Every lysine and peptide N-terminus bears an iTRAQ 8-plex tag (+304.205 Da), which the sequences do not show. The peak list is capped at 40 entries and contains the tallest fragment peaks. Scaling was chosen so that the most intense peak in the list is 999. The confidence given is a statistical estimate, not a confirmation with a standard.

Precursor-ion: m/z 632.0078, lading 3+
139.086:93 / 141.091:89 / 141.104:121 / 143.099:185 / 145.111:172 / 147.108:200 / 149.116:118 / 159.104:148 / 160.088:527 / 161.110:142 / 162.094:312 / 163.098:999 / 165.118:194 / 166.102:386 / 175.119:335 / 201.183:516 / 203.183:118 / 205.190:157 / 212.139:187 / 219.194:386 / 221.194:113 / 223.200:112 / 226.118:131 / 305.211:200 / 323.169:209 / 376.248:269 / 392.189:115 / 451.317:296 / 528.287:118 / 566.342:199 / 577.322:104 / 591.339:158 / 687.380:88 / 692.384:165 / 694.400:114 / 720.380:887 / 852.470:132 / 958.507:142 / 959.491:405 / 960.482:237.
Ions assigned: 451.317 = y1 +K, 566.342 = y2 +D, 694.400 = y3 +Q, 852.470 = y5 +SA, 376.248 = b1 +A, 591.339 = b4 +TGG, 720.380 = b5 +E, 692.384 = a5, 323.169 = internal PPQ, 305.211 = whole tag
Best match: ATGGEPPQSAQDK
ID confidence: 99%
Mods: only the fixed ones | Chemical formula: C66[13C]14H132N22[15N]2O28 | Monoisotopic mass: 1893.0053 Da | Intensity explained: 27% | Cleavages seen: 7 of 12 | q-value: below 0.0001 | Protein match: Branchpoint-bridging protein (A0A3Q1GAS1) | Precursor neutral mass: 1893.002 Da | Stretches of unproven order: T2-G4, P6-Q8, S9-A10

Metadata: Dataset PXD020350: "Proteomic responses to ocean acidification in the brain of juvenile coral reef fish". The sample was taken from Acanthochromis polyacanthus. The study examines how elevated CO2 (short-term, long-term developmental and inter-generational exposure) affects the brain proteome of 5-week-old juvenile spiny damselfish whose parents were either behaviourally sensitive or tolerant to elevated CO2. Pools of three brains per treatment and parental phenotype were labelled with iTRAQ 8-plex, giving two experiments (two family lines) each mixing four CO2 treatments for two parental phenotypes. Conditions of this sample: material: whole brain; time: juvenile, 5 weeks old; extract: protein, tryptic peptides, SCX fractionated; mixed channels: control and elevated CO2 (short-term, long-term, inter-generational) for sensitive and tolerant parental phenotypes. Protease: trypsin. Instrument: Q Exactive HF.